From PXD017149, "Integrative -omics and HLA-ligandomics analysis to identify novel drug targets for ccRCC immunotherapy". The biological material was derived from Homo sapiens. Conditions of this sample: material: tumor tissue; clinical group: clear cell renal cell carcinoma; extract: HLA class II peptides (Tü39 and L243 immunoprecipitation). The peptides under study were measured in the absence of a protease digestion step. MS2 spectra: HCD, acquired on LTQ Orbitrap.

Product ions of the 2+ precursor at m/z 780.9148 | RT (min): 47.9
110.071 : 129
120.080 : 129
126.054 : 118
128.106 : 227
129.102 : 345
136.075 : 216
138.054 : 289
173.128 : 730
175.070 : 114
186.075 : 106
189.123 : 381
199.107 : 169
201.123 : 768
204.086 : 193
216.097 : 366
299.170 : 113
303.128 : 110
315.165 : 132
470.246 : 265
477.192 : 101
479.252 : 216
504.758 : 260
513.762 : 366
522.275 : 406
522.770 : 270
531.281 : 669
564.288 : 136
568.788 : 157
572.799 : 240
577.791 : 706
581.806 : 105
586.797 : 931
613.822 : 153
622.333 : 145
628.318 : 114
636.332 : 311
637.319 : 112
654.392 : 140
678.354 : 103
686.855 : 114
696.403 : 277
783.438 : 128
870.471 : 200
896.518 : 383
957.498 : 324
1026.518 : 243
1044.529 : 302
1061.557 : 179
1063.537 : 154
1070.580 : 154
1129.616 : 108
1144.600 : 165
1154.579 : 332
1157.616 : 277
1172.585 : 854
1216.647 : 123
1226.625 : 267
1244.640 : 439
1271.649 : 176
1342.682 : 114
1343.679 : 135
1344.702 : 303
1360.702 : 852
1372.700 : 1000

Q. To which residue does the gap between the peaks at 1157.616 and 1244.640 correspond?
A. The match is serine (S): gap 87.024, residue mass 87.032.

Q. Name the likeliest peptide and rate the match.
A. VTPTVRIESSSSQVA
Confidence in the match: near certain
Runners-up: nothing close

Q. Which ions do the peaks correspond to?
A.
mz,ion
1372.700,b13
1360.702,y13
201.123,b2
173.128,a2
1244.640,b12
896.518,b8
189.123,y2
1344.702,a13
696.403,int PTVRIE
1157.616,b11
1226.625,b12-H2O
572.799,y11-H2O^2
1144.600,y11-H2O
1070.580,b10
1063.537,y10
613.822,b12-H2O^2
654.392,b6
1343.679,y13-NH3
315.165,int SQV
1216.647,a12
1342.682,y13-H2O
686.855,b13^2
299.170,y3-H2O
303.128,int SSQ
1129.616,a11
581.806,y11^2

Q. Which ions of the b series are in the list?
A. b2, b6, b8, b10, b11, b12 and b13.

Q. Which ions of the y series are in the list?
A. y2, y10, y11 and y13.

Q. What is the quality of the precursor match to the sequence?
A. Since the calculated m/z is 780.9150, the error works out to -0.3 ppm.